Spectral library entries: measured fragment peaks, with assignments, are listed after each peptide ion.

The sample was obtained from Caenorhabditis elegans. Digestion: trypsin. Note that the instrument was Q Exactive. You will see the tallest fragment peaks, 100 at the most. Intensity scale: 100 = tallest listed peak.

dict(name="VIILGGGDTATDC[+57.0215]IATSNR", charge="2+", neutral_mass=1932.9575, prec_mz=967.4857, peaks=[(178.053, 10.0), (185.166, 24.0, "a2"), (195.015, 7.8), (213.160, 100.0, "b2"), (227.175, 14.8, "int(II)"), (257.390, 8.6), (278.606, 8.4), (310.504, 8.4), (326.243, 90.0, "b3"), (329.303, 8.6), (355.984, 9.2), (477.244, 40.1, "y4"), (548.276, 38.4, "y5"), (580.022, 13.1), (603.370, 12.2), (659.954, 13.1), (821.394, 22.5, "y7"), (936.415, 16.0, "y8"), (1108.512, 43.6, "y10"), (1209.548, 19.1, "y11"), (1438.608, 46.1, "y14"), (1439.632, 47.1), (1495.649, 97.8, "y15"), (1524.418, 14.4), (1553.867, 13.4)])
Confidence in the match: 99%